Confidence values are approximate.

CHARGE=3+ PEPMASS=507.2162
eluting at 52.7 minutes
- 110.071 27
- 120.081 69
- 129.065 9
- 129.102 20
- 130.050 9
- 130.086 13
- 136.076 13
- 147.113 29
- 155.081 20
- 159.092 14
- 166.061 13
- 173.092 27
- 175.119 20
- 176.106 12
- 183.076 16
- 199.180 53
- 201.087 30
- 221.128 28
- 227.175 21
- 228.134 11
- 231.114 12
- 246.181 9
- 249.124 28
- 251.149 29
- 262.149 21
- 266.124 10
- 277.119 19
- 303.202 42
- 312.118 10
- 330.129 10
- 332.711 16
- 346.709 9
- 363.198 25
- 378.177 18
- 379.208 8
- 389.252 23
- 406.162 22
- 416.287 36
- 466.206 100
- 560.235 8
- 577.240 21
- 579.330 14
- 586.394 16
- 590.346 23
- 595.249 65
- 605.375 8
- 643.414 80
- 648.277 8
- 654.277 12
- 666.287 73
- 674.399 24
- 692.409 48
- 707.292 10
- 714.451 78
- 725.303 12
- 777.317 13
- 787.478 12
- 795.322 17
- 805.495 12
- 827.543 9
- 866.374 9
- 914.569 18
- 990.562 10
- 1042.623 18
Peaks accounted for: y1 +R = 175.119 | y2 +S = 262.149 | y3 +T = 363.198 | y4 +C = 466.206 | y5 +E = 595.249 | y6 +A = 666.287 | y7 +E = 795.322 | y8 +A = 866.374 | b2 +FT = 249.124 | b5 +FEE = 654.277 | b6 +A = 725.303 | y5-H2O = 577.240 | y6-H2O = 648.277 | y7-H2O = 777.317 | b2-H2O = 231.114 | b3-H2O = 378.177 | a2 = 221.128 | internal EEA-H2O = 312.118 | internal EEA = 330.129 | internal FEE = 406.162 | F immonium = 120.081
Putative peptide: FTFEEAEAECTSR
Estimated confidence: 99%
Modified residues: none | Mass error: -1.9 ppm | Share of listed intensity explained: 39% | Source protein: Versican core protein (Vcan, Q62059) | Location: 261-273 | Taxon: Mus musculus | Observed mass: 1518.627 Da

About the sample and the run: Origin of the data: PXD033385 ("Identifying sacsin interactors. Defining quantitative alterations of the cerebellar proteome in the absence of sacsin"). The study's record names Homo sapiens and Mus musculus. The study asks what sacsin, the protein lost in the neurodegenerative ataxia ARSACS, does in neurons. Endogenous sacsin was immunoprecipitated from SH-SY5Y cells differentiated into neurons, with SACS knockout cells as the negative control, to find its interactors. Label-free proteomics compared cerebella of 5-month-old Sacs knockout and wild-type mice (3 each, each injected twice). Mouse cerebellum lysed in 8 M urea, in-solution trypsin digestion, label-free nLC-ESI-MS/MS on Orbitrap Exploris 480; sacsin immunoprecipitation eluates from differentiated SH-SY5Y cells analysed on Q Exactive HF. Experimental condition: strain: C57BL/6; material: cerebellum; genotype: Sacs knockout; extract: whole tissue lysate (8 M urea); method: Orbitrap Exploris 480. The sample was digested using trypsin. Precursor fragmentation: HCD.